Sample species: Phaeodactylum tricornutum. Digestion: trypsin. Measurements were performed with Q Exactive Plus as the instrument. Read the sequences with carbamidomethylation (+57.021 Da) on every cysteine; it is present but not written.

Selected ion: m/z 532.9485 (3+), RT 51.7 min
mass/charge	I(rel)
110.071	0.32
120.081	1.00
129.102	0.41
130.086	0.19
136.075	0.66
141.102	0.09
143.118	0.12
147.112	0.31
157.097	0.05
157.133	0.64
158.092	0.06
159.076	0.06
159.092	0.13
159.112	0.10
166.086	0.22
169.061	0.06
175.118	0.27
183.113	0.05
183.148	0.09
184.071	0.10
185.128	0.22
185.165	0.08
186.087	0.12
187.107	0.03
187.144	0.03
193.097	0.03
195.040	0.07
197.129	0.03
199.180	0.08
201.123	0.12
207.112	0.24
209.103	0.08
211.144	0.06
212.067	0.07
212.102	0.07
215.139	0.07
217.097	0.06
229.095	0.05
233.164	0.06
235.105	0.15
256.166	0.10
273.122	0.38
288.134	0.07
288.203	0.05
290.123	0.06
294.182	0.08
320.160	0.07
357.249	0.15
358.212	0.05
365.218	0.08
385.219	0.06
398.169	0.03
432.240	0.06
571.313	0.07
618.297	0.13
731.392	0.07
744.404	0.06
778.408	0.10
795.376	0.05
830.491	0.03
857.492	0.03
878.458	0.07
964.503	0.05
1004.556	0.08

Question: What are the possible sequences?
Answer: NNGVAHFLEHLAFK (prob. 0.99)

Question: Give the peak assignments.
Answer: y(1) 147.112; y(2) 294.182; y(3) 365.218; y(3)^2 183.113; y(6) 744.404; y(7) 857.492; y(8) 1004.556; y(9)^2 571.313; b(2) 229.095; y(1)-H2O 129.102; y(1)-NH3 130.086; b(2)-NH3 212.067; b(6)-H2O^2 288.134; immonium H 110.071; immonium F 120.081

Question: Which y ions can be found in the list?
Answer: y1, y2, y3, y6, y7, y8 and y9.

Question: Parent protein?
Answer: Mitochondrial processing peptidase (PTTT1_LOCUS9758, A0A8J9S0U3), residues 70 to 83.